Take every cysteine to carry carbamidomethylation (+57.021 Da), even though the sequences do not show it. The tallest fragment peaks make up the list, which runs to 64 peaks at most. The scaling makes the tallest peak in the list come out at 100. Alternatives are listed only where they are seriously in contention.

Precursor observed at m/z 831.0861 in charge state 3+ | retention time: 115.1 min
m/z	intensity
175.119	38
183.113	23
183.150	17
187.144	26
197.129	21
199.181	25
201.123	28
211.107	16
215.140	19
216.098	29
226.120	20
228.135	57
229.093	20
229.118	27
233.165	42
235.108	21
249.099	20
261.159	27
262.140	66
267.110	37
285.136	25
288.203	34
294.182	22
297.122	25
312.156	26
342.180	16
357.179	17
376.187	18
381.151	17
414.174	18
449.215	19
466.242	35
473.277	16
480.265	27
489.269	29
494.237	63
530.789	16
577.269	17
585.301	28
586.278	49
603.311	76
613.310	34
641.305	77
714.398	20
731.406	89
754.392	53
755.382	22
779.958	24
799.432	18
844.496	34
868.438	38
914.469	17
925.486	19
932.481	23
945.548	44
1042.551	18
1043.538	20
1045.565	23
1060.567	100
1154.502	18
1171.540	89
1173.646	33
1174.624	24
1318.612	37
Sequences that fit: {"LNEHFLNTSDFLDTIKNNLDK": "firm"}
Cleavages seen: 15 of 20
Protein match: Isocitrate dehydrogenase [NADP] (IDH2, A0ABI7YM89)
Protein's organism: Felis catus
Ions assigned:
mz,ion
1060.567,y9
731.406,y6
1171.540,b10
641.305,b5
603.311,y5
262.140,y2
494.237,b4
228.135,b2
754.392,b6
586.278,b10++
945.548,y8
233.165,internal FL-CO
868.438,b7
267.110,internal EH
1318.612,b11
466.242,a4
844.496,y7
613.310,a5
1173.646,y10
216.098,internal NT
489.269,y4
585.301,y5-H2O
201.123,internal LD-CO
229.118,internal LD
261.159,internal FL
187.144,internal TI-CO
312.156,b5-H2O++
285.136,internal HF
755.382,y19+++
197.129,internal TI-H2O
1043.538,y9-NH3
229.093,internal NN
249.099,internal EH-H2O
215.140,internal TI
376.187,internal DFL
1154.502,b10-NH3
1042.551,y9-H2O
381.151,internal NEH
357.179,b3
577.269,b10-H2O++
211.107,b2-NH3
530.789,y9++
473.277,y8++
342.180,internal NNL

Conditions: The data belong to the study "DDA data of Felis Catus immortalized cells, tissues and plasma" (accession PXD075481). The sample comes from Felis catus. Tissue homogenized in 8 M urea, reduced (TCEP), alkylated (iodoacetamide), trypsin digested, C18 cleaned; nanoLC DDA on Q Exactive HF, mostly 4 h gradients, three replicate runs per tissue. Experimental condition: material: brain tissue; health: healthy. Digested with trypsin. The instrument in this experiment was Q Exactive HF; ions were fragmented by HCD.